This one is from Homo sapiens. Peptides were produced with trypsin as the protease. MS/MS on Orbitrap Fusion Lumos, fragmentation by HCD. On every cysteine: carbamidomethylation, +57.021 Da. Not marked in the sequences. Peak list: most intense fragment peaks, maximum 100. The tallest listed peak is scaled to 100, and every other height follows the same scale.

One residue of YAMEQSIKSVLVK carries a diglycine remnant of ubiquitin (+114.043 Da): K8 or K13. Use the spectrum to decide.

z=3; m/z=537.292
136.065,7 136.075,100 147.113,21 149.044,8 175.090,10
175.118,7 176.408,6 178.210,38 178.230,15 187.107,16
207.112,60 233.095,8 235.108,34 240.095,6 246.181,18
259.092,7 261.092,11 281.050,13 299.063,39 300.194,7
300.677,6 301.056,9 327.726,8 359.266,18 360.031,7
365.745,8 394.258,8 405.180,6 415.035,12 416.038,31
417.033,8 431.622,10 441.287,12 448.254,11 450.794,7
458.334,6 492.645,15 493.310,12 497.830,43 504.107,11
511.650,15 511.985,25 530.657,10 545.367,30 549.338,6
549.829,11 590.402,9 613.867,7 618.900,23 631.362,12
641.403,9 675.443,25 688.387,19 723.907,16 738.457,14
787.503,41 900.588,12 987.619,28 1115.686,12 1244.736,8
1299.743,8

The modified residue is K8: YAMEQSIK[GG]SVLVK. The fragment evidence, y1 at 147.113, y3 at 359.266 and y5 at 545.367, agrees with K8 but not with K13.

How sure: 99%
Peak identities: 147.113 (y1) | 246.181 (y2) | 359.266 (y3) | 458.334 (y4) | 545.367 (y5) | 787.503 (y6) | 394.258 (y6(2+)) | 900.588 (y7) | 450.794 (y7(2+)) | 987.619 (y8) | 1115.686 (y9) | 688.387 (y11(2+)) | 723.907 (y12(2+)) | 235.108 (b2) | 549.338 (y9-18(2+)) | 549.829 (y9-17(2+)) | 207.112 (a2) | 187.107 (internal SV) | 233.095 (internal ME-28) | 261.092 (internal ME) | 300.194 (internal SVL) | 136.075 (immonium Y)